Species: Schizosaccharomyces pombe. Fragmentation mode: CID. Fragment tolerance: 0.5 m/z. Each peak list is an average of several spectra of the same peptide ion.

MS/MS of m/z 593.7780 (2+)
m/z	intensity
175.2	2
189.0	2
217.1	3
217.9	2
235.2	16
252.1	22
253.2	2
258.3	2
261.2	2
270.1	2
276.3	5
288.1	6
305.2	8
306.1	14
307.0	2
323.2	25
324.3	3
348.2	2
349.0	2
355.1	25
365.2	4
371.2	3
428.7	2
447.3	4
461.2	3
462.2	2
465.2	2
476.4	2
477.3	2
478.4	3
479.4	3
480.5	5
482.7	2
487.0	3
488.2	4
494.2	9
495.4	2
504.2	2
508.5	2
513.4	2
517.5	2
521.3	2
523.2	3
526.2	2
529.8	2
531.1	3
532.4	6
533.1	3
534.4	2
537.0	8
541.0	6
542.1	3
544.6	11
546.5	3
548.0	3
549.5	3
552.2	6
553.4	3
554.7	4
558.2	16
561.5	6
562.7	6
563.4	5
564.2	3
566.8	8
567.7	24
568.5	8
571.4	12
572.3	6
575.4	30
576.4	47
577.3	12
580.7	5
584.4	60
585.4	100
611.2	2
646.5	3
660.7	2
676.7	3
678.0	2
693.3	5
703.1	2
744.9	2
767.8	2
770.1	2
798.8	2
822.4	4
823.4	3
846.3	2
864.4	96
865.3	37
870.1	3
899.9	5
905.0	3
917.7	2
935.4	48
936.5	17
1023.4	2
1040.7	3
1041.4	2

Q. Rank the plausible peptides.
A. NHAPSADEAFK
Confidence in the match: secure, 99%

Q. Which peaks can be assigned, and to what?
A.
365.2	y(3)
494.2	y(4)
864.4	y(8)
935.4	y(9)
252.1	b(2)
323.2	b(3)
693.3	b(7)
822.4	b(8)
235.2	b(2)-NH3
306.1	b(3)-NH3
584.4	precursor-H2O^2+
495.4	y(4) 13C
823.4	b(8) 13C
865.3	y(8) 13C
936.5	y(9) 13C

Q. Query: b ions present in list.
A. b2, b3, b7 and b8.

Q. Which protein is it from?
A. Uncharacterized J domain-containing protein C17A3.05c (pi041, O13633), residues 145 to 155.

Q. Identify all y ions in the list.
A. y3, y4, y8 and y9.